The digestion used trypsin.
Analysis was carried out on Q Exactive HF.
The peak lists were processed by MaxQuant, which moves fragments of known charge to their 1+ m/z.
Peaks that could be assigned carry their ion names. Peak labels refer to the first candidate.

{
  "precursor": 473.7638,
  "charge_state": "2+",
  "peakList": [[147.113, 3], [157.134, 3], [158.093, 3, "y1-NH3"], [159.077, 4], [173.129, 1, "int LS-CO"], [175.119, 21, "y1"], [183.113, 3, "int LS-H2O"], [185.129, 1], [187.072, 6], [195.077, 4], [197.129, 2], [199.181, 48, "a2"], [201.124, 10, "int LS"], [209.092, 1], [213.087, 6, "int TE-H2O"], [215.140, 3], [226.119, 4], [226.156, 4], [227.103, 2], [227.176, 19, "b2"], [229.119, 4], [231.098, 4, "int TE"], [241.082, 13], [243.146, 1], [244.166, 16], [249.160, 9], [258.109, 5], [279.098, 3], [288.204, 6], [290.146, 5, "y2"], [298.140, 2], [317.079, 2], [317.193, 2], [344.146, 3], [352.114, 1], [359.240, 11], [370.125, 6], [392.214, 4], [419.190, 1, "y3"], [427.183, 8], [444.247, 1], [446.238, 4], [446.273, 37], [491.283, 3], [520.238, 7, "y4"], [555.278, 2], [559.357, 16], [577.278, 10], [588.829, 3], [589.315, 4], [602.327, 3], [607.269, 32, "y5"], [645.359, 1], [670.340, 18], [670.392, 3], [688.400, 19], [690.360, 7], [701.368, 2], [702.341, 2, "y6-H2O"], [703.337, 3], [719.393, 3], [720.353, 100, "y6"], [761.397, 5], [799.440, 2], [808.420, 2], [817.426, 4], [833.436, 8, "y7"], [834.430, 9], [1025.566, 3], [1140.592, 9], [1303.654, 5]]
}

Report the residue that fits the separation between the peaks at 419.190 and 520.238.
The gap equals 101.048 and corresponds to threonine (T), which has a residue mass of 101.048.

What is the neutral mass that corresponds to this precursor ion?
945.513 Da, found by subtracting 1.00728 from the m/z and multiplying the difference by 2.

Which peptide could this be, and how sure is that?
#1 IILSTEDR 99%

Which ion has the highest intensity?
m/z 720.353: y6, the last 6 residues (LSTEDR), charge 1+.

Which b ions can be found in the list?
b2.

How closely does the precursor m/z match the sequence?
The calculated m/z is 473.7638, so the error is -0.1 ppm.